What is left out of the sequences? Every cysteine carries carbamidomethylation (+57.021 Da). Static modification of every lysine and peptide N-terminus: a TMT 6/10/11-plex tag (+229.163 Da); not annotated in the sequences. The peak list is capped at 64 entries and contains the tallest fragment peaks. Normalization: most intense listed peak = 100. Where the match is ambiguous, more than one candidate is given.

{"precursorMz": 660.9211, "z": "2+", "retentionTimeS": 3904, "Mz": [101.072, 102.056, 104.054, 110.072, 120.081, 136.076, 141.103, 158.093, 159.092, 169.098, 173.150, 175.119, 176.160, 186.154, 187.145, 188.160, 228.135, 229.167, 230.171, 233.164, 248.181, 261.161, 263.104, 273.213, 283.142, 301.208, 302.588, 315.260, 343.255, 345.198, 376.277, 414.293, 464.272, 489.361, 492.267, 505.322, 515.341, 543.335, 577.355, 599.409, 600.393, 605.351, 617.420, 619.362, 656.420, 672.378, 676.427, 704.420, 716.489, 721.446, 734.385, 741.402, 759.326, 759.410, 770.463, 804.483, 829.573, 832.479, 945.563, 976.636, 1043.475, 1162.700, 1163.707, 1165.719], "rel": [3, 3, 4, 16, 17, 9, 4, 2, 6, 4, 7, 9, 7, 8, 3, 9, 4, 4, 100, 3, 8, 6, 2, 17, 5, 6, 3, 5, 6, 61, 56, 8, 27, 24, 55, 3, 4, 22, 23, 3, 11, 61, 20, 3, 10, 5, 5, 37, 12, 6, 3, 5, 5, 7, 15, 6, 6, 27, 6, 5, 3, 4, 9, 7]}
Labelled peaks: 376.277 [y1]; 489.361 [y2]; 617.420 [y3]; 716.489 [y4]; 829.573 [y5]; 976.636 [y6]; 345.198 [b1]; 492.267 [b2]; 605.351 [b3]; 704.420 [b4]; 832.479 [b5]; 945.563 [b6]; 599.409 [y3-H2O]; 600.393 [y3-NH3]; 464.272 [a2]; 577.355 [a3]; 676.427 [a4]; 804.483 [a5]; 228.135 [int VQ]; 233.164 [int FL-CO]; 261.161 [int FL]; 101.072 [Imm-Q]; 120.081 [Imm-F]; 230.171 [intact tag]
First choice: DFLVQIK - high, 99%
Monoisotopic mass: 1319.8219 Da | Mass error: +4.4 ppm | Share of listed intensity explained: 68% | Cleavages seen: 6 of 6 | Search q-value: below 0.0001 | Protein: Exportin-1 (Xpo1, Q6P5F9) | Measured neutral mass: 1319.828 Da | Order taken from the database: none

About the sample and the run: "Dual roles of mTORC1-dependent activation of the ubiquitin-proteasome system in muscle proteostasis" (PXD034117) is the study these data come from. The sample originates from Mus musculus. Peptides were generated by digestion with trypsin. Note that the instrument was Q Exactive HF.